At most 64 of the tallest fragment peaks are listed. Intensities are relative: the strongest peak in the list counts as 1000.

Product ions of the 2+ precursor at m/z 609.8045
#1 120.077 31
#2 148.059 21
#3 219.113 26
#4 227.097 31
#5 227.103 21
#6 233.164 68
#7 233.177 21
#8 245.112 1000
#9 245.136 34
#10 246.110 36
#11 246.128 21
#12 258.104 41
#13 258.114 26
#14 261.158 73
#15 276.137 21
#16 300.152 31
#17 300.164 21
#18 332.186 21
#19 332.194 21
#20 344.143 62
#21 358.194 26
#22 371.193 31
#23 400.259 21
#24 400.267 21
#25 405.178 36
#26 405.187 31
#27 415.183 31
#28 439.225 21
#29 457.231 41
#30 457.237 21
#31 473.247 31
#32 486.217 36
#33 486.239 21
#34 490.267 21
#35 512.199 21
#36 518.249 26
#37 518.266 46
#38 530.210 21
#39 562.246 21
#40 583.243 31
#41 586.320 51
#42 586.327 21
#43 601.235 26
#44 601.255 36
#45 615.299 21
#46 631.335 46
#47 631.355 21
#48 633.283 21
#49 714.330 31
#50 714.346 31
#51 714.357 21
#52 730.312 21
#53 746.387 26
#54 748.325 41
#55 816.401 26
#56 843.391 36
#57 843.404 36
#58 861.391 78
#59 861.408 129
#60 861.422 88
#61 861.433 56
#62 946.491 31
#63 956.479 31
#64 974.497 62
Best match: IFAGELDDLPE
Probability correct: 99%
Runners-up: nothing close
Modifications: none
Theoretical neutral mass: 1217.5816 Da
Intensity explained: 51%
Bond coverage: 7 of 10
Organism: Chlamydomonas reinhardtii
Peptide ends: one end was not made by the enzyme
Residues the ladder does not order: I1-F2, G4-E5
Interpreted peaks: 120.077 imm F, 148.059 y1, 219.113 int FA, 227.103 y2-H2O, 233.164 a2, 245.112 y2, 261.158 b2, 300.152 int GEL, 332.194 b3, 344.143 int LDD, 358.194 y3, 518.266 b5, 631.335 b6, 843.391 b8-H2O, 861.391 b8, 956.479 b9-H2O

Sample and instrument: Taxonomy: Chlamydomonas reinhardtii. The digesting enzyme was trypsin. The peptides were measured on TripleTOF 5600.